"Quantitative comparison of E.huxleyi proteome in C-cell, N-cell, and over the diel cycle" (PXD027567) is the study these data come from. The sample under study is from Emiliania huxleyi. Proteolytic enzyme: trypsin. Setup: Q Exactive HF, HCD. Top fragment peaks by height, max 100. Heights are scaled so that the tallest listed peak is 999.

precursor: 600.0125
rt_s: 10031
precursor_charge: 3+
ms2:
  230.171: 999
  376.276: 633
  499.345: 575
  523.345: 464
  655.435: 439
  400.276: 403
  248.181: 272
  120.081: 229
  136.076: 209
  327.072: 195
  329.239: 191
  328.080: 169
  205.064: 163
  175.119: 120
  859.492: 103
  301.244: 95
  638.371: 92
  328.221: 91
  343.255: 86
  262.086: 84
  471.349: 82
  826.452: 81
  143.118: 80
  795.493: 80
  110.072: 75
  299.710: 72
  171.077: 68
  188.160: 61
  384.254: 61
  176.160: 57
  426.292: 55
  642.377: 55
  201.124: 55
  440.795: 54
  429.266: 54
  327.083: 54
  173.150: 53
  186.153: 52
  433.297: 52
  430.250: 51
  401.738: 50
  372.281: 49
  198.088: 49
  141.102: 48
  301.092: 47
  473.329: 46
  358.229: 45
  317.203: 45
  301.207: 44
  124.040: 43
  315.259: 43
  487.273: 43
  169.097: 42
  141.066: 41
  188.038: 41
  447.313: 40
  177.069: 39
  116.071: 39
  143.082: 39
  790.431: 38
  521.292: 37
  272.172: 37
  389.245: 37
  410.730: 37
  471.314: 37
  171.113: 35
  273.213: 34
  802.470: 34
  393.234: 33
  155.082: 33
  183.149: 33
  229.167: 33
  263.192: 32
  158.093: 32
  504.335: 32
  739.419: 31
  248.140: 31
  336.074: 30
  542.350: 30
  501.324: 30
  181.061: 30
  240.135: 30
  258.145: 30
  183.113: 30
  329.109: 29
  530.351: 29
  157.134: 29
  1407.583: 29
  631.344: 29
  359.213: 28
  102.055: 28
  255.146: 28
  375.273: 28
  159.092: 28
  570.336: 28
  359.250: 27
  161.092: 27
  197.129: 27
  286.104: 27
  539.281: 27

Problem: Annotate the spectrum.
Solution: [(376.28, "y1 +K(+229.16)"), (523.35, "y2 +F"), (638.37, "y3 +D"), (739.42, "y4 +T"), (826.45, "y5 +S"), (329.24, "b1 +(+229.16)-V"), (400.28, "b2 +A"), (499.35, "b3 +V"), (655.44, "b5 +VG"), (802.47, "b6 +M(+15.99)"), (859.49, "b7 +G"), (359.25, "y1-NH3"), (795.49, "b7-CH4SO"), (301.24, "a1"), (372.28, "a2"), (471.35, "a3"), (240.14, "internal GLS-H2O"), (258.15, "internal GLS"), (262.09, "internal GM(+15.99)G"), (120.08, "Imm-F"), (230.17, "whole tag")]

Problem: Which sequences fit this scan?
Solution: (+229.16)-VAVVGM(+15.99)GLSTDFK(+229.16)
How sure: 0.99

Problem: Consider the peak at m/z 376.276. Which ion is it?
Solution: m/z 376.276 is due to y1, that is, the last residue (K), charge 1+.